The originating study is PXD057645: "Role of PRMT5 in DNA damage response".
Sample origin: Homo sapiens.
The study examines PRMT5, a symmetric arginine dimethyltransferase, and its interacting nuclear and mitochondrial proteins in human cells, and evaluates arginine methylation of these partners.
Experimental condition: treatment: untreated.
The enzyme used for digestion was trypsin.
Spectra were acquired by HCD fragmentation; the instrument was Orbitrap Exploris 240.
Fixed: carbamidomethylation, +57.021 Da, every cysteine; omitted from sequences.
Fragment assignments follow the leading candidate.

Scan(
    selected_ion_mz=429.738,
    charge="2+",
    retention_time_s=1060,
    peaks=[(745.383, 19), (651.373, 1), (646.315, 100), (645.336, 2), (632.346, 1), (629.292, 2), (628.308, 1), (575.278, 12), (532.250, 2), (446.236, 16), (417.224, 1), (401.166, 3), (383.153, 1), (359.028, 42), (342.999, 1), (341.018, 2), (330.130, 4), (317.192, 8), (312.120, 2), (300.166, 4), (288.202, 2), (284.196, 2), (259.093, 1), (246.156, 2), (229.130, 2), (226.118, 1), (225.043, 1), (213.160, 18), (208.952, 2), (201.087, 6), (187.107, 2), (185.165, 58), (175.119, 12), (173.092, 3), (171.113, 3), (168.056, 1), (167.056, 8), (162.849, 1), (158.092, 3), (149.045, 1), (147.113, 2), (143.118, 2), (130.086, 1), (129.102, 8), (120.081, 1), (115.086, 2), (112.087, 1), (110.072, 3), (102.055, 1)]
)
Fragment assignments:
Imm-E	102.06
Imm-R-NH3	112.09
a2	143.12
y1-NH3	158.09
b2	171.11
y1	175.12
y2-NH3	229.13
y2	246.16
b3	284.20
y3-NH3	300.17
internal EEA-H2O	312.12
y3	317.19
internal EEA	330.13
internal EEAA	401.17
y4	446.24
y5	575.28
y7	745.38
Best candidate: LGLEEAAR (prob. 0.99)
Mods: none; Calculated monoisotopic mass: 857.4607 Da; Source protein: Phospholipid phosphatase-related protein type 4 (PLPPR4, Q7Z2D5); Species: Homo sapiens; Observed mass: 857.461 Da; Order taken from the database: none